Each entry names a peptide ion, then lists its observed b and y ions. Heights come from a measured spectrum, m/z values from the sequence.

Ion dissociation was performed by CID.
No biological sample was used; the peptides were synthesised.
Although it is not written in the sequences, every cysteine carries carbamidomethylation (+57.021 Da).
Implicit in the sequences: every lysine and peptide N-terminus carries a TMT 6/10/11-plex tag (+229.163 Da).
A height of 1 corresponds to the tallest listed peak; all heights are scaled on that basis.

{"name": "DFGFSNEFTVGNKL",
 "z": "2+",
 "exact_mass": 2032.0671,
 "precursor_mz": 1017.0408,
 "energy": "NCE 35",
 "ms2": [[345.197, 0.29, "b1"], [489.360, 0.17, "y2"], [492.266, 0.17, "b2"], [549.287, 0.22, "b3"], [603.403, 0.14, "y3"], [625.851, 0.03, "y9^2+"], [660.424, 0.88, "y4"], [669.367, 0.02, "y10^2+"], [696.355, 0.34, "b4"], [742.901, 0.02, "y11^2+"], [759.493, 0.37, "y5"], [771.412, 0.05, "y12^2+"], [783.387, 0.20, "b5"], [844.946, 0.05, "y13^2+"], [860.540, 0.54, "y6"], [897.430, 0.31, "b6"], [951.494, 1.00, "b13^2+"], [1007.609, 0.36, "y7"], [1026.473, 0.36, "b7"], [1136.651, 0.20, "y8"], [1173.541, 0.41, "b8"], [1250.694, 0.25, "y9"], [1274.589, 0.31, "b9"], [1337.726, 0.44, "y10"], [1373.657, 0.34, "b10"], [1430.679, 0.12, "b11"], [1484.795, 0.08, "y11"], [1541.816, 0.25, "y12"], [1544.722, 0.15, "b12"], [1688.885, 0.31, "y13"]]}

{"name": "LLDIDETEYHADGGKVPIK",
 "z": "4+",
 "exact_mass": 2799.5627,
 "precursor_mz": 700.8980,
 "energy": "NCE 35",
 "ms2": [[245.184, 0.02, "y2^2+"], [343.254, 0.11, "b1"], [367.258, 0.03, "y6^3+"], [376.276, 0.41, "y1"], [424.608, 0.02, "y8^3+"], [448.287, 0.06, "y9^3+"], [456.338, 0.09, "b2"], [489.360, 0.04, "y2"], [493.973, 0.02, "y10^3+"], [521.873, 0.04, "y5^2+"], [548.328, 0.19, "y11^3+"], [550.384, 0.08, "y6^2+"], [571.365, 0.39, "b3"], [586.413, 0.67, "y3"], [591.342, 0.08, "y12^3+"], [668.039, 0.34, "y14^3+"], [671.927, 1.00, "y9^2+"], [684.449, 0.24, "b4"], [685.481, 0.35, "y4"], [706.037, 0.03, "b15^3+"], [706.381, 0.22, "y15^3+"], [729.869, 0.43, "b10^2+"], [739.060, 0.60, "b16^3+"], [740.456, 0.24, "y10^2+"], [744.076, 0.27, "y16^3+"], [765.388, 0.20, "b11^2+"], [771.411, 0.08, "b17^3+"], [782.418, 0.06, "y17^3+"], [799.476, 0.37, "b5"], [809.105, 0.14, "b18^3+"], [820.112, 0.15, "y18^3+"], [821.988, 0.24, "y11^2+"], [822.901, 0.35, "b12^2+"], [851.412, 0.12, "b13^2+"], [879.923, 0.10, "b14^2+"], [886.509, 0.14, "y12^2+"], [928.519, 0.24, "b6"], [937.033, 0.12, "y13^2+"], [1001.554, 0.05, "y14^2+"], [1029.567, 0.06, "b7"], [1042.739, 0.03, "y5"], [1058.552, 0.06, "b15^2+"], [1099.760, 0.02, "y6"], [1108.086, 0.02, "b16^2+"], [1115.610, 0.03, "y16^2+"], [1156.782, 0.02, "y7"], [1158.609, 0.24, "b8"], [1173.123, 0.03, "y17^2+"], [1271.809, 0.01, "y8"], [1321.672, 0.21, "b9"]]}

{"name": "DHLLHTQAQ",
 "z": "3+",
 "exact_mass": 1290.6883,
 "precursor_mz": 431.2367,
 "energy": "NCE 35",
 "ms2": [[147.076, 0.08, "y1"], [218.114, 0.05, "y2"], [241.632, 0.02, "b2^2+"], [298.174, 0.02, "b3^2+"], [345.197, 0.02, "b1"], [349.185, 0.01, "y6^2+"], [405.727, 0.03, "y7^2+"], [423.245, 0.04, "b5^2+"], [473.769, 0.03, "b6^2+"], [474.257, 0.02, "y8^2+"], [482.256, 0.05, "b2"], [537.798, 0.17, "b7^2+"], [573.317, 1.00, "b8^2+"], [697.363, 0.02, "y6"], [708.424, 0.01, "b4"]]}

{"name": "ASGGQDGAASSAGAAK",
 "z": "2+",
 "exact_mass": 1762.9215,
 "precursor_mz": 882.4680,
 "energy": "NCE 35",
 "ms2": [[376.276, 0.13, "y1"], [388.239, 0.04, "b2"], [445.261, 0.05, "b3"], [446.258, 0.03, "y8^2+"], [447.313, 0.08, "y2"], [502.282, 0.02, "b4"], [518.350, 0.01, "y3"], [575.371, 0.07, "y4"], [630.341, 0.06, "b5"], [646.409, 0.01, "y5"], [660.341, 0.02, "y13^2+"], [733.441, 0.14, "y6"], [745.368, 0.87, "b6"], [802.389, 0.12, "b7"], [820.473, 0.14, "y7"], [873.426, 1.00, "b8"], [891.510, 0.05, "y8"], [944.464, 0.12, "b9"], [962.547, 0.02, "y9"], [1019.568, 0.68, "y10"], [1031.495, 0.04, "b10"], [1118.528, 0.04, "b11"], [1134.595, 0.10, "y11"], [1189.565, 0.04, "b12"], [1246.586, 0.03, "b13"], [1262.654, 0.02, "y12"], [1317.623, 0.09, "b14"], [1376.697, 0.05, "y14"], [1388.660, 0.12, "b15"], [1463.729, 0.06, "y15"]]}

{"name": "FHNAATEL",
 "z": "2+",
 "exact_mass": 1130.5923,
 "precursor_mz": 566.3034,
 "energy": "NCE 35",
 "ms2": [[261.145, 0.03, "y2"], [350.192, 0.35, "b4^2+"], [362.192, 0.08, "y3"], [377.239, 0.04, "b1"], [385.711, 0.36, "b5^2+"], [433.229, 0.03, "y4"], [436.235, 0.34, "b6^2+"], [500.756, 1.00, "b7^2+"], [504.266, 0.02, "y5"], [514.298, 0.11, "b2"], [618.309, 0.02, "y6"], [628.340, 0.08, "b3"], [699.378, 0.21, "b4"], [755.368, 0.01, "y7"], [770.415, 0.43, "b5"], [871.462, 0.18, "b6"], [1000.505, 0.01, "b7"]]}

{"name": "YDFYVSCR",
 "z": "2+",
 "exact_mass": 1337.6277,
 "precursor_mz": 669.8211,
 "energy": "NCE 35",
 "ms2": [[335.150, 0.02, "y2"], [393.234, 0.10, "b1"], [422.182, 0.05, "y3"], [508.260, 0.93, "b2"], [521.250, 0.05, "y4"], [655.329, 0.18, "b3"], [684.313, 0.09, "y5"], [818.392, 0.38, "b4"], [831.382, 1.00, "y6"], [917.461, 0.40, "b5"], [946.409, 0.23, "y7"], [1004.493, 0.15, "b6"], [1164.523, 0.07, "b7"]]}

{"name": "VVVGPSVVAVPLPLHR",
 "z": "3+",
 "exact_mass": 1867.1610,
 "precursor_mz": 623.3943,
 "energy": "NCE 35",
 "ms2": [[329.239, 0.01, "b1"], [366.729, 0.07, "y6^2+"], [416.264, 0.05, "y7^2+"], [425.262, 0.23, "y3"], [428.307, 0.06, "b2"], [451.782, 0.02, "y8^2+"], [501.316, 0.03, "y9^2+"], [522.315, 0.11, "y4"], [527.375, 0.06, "b3"], [550.851, 0.02, "y10^2+"], [584.397, 0.04, "b4"], [594.367, 0.04, "y11^2+"], [635.399, 0.02, "y5"], [732.452, 1.00, "y6"], [768.482, 0.04, "b6"], [770.472, 0.02, "y15^2+"], [831.520, 0.11, "y7"], [847.532, 0.04, "b15^2+"], [867.550, 0.11, "b7"], [902.557, 0.10, "y8"], [966.619, 0.02, "b8"], [1001.625, 0.02, "y9"], [1037.656, 0.06, "b9"], [1136.724, 0.05, "b10"]]}